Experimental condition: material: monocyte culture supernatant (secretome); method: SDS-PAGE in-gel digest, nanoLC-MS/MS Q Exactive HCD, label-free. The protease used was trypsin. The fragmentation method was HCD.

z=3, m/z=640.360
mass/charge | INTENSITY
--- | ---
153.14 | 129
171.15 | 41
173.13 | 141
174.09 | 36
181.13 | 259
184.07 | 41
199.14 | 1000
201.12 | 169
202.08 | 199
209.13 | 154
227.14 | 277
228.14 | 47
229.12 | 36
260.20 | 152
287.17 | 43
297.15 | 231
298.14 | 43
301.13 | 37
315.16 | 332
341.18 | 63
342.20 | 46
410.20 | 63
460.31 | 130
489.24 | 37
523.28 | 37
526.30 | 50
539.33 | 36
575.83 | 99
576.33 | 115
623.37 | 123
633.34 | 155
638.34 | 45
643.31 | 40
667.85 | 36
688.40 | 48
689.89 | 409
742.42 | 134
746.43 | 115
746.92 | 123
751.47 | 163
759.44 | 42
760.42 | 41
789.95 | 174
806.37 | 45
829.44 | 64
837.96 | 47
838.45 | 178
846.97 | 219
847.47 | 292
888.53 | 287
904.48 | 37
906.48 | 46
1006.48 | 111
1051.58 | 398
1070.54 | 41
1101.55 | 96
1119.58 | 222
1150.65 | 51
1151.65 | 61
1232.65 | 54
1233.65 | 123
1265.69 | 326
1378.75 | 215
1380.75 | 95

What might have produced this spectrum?
[+42.0106]-ALNSIIDVYHKYSLIK
Certainty: confident

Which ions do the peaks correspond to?
173.13 → SI-CO internal
174.09 → NS-CO internal
184.07 → NS-H2O internal
199.14 → a2
201.12 → SI internal
202.08 → NS internal
209.13 → b2-H2O
227.14 → b2
228.14 → LN internal
229.12 → ID internal
260.20 → y2
297.15 → LNS-H2O internal
301.13 → YH internal
315.16 → LNS internal
341.18 → b3
342.20 → IID internal
410.20 → b4-H2O
460.31 → y4
523.28 → b5-H2O
526.30 → y8 2+
575.83 → y9 2+
576.33 → y9 2+ isotope
623.37 → y5
633.34 → y10 2+
689.89 → y11 2+
746.43 → y12 2+
751.47 → y6
789.95 → y13 2+
837.96 → y14-H2O 2+
838.45 → y14-NH3 2+
846.97 → y14 2+
847.47 → y14 2+ isotope
888.53 → y7
1051.58 → y8
1150.65 → y9
1151.65 → y9 isotope
1265.69 → y10
1378.75 → y11

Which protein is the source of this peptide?
Protein S100-A8 (S100A8, P05109), residues 8 to 23.